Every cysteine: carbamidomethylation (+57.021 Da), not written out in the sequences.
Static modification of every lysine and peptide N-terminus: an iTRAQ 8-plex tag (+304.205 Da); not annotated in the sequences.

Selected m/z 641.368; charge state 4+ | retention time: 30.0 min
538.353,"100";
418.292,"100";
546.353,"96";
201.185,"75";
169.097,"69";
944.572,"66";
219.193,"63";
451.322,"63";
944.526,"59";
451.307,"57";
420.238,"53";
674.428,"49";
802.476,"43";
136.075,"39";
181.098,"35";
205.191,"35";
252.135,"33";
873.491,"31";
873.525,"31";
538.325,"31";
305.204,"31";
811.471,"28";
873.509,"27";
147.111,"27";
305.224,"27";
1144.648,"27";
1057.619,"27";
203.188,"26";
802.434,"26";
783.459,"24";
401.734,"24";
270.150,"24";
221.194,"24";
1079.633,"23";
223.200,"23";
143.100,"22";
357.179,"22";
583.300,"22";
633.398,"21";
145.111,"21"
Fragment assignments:
ion	m/z
y(1)	451.32
y(2)	538.35
y(5)	811.47
b(1)	418.29
b(2)	546.35
b(4)	802.48
b(5)	873.51
b(7)	1057.62
b(8)	1144.65
Ranking:
1. LQQQAALSPTAAPAVSSVSK, probability 0.90
Chemical formula: C98[13C]14H192N30[15N]2O35; Monoisotopic mass: 2561.4638 Da; Intensity explained: 31%; Neutral mass: 2561.443 Da; Residues the ladder does not order: A6-L7, P9-V15, S16-V18

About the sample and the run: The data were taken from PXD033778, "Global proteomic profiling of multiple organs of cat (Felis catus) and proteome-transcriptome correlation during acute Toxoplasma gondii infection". Material from Felis catus was analysed. Experimental condition: time: 7 days post-infection. The protease used was trypsin. Instrument = TripleTOF 5600.